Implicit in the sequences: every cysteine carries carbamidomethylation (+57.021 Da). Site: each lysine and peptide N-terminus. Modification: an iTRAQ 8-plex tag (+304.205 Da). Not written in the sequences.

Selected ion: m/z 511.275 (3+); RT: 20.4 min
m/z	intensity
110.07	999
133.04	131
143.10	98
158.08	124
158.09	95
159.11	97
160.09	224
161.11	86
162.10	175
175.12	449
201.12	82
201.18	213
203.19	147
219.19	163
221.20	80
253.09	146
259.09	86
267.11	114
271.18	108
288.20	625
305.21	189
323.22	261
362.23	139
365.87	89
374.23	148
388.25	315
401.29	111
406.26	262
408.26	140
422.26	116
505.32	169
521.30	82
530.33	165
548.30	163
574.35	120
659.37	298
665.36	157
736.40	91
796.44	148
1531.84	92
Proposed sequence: TVCAHEELLR (confident)
Chemical formula: C58[13C]7H110N19[15N]O20S; Theoretical neutral mass: 1530.8131 Da; Matched intensity: 53%; Bonds covered: 9 of 9; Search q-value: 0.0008; Protein match: ShKT domain-containing protein (MFAP2, A0ABI7Z6Z5); Species: Felis catus; Neutral mass: 1530.803 Da
Fragment assignments:
110.07	999	H immonium
133.04	131	C(cam) immonium
143.10	98	unassigned
158.08	124	unassigned
158.09	95	y1-NH3
159.11	97	unassigned
160.09	224	unassigned
161.11	86	unassigned
162.10	175	unassigned
175.12	449	y1
201.12	82	unassigned
201.18	213	unassigned
203.19	147	unassigned
219.19	163	unassigned
221.20	80	unassigned
253.09	146	unassigned
259.09	86	EE internal
267.11	114	HE internal
271.18	108	y2-NH3
288.20	625	y2
305.21	189	unassigned
323.22	261	unassigned
362.23	139	unassigned
365.87	89	unassigned
374.23	148	unassigned
388.25	315	unassigned
401.29	111	y3
406.26	262	b1
408.26	140	unassigned
422.26	116	unassigned
505.32	169	b2
521.30	82	unassigned
530.33	165	y4
548.30	163	unassigned
574.35	120	unassigned
659.37	298	y5
665.36	157	b3
736.40	91	b4
796.44	148	y6
1531.84	92	unassigned

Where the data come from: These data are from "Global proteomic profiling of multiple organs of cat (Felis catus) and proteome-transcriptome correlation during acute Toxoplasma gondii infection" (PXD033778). Material from Felis catus was analysed. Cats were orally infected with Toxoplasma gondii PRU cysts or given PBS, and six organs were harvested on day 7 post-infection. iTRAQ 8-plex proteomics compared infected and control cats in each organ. Sample details: time: 7 days post-infection. Protease used: trypsin. Run on TripleTOF 5600.